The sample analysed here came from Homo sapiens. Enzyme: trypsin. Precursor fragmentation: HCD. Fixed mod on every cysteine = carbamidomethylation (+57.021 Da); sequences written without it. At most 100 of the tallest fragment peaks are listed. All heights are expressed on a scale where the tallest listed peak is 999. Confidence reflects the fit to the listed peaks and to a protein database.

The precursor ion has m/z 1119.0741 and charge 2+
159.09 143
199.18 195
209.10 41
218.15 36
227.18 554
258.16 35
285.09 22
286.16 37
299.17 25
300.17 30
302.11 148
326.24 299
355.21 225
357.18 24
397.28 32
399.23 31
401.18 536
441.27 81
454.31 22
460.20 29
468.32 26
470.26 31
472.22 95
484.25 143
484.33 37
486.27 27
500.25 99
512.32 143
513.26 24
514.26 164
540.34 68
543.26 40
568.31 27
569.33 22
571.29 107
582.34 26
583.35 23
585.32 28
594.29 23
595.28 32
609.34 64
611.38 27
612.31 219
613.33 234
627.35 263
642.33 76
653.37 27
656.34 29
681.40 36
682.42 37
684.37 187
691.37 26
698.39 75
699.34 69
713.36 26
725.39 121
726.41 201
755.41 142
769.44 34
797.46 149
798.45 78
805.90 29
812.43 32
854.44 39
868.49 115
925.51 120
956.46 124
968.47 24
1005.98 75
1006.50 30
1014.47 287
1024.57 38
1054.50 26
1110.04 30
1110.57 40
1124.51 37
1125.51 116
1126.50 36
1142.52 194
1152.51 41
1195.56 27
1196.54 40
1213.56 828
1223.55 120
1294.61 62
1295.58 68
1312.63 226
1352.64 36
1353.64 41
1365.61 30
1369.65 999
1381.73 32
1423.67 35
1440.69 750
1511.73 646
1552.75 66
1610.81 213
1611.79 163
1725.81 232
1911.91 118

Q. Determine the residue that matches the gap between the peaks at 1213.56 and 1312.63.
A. Subtraction gives 99.07, which matches the residue mass of valine (V) (99.07).

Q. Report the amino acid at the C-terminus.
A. Lysine [K].

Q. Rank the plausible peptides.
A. IIVWDVAAGVAQCEIQEHAK
Est. probability: 0.99

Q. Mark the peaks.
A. 1369.65 is y12; 1213.56 is y10; 1440.69 is y13; 1511.73 is y14; 227.18 is b2; 401.18 is internal-VWD; 326.24 is b3; 1014.47 is y8; 627.35 is b5; 1725.81 is y16; 1312.63 is y11; 355.21 is y3; 612.31 is y5; 1610.81 is y15; 726.41 is b6; 199.18 is a2; 1142.52 is y9; 514.26 is internal-IVWD; 797.46 is b7; 302.11 is internal-WD; 512.32 is b4; 484.25 is y4; 159.09 is imm W; 956.46 is y17 2+; 725.39 is y6; 925.51 is b9; 1911.91 is y17; 1125.51 is y9-NH3; 868.49 is b8; 500.25 is internal-VWDV; 472.22 is internal-WDVA; 1005.98 is y18 2+; 609.34 is b5-H2O; 1294.61 is y11-H2O; 1353.64 is y12-NH3 iso1; 209.10 is internal-HA; 1110.57 is p-NH3 2+; 1196.54 is y10-NH3; 854.44 is y7; 1024.57 is b10; 484.33 is a4; 286.16 is internal-VW; 1124.51 is y9-H2O; 218.15 is y2; 1352.64 is y12-NH3; 258.16 is internal-VW-CO; 1423.67 is y13-NH3; 595.28 is y5-NH3; 805.90 is y15 2+; 1195.56 is y10-H2O; 299.17 is internal-VAQ; 357.18 is internal-DVAA; 594.29 is y5-H2O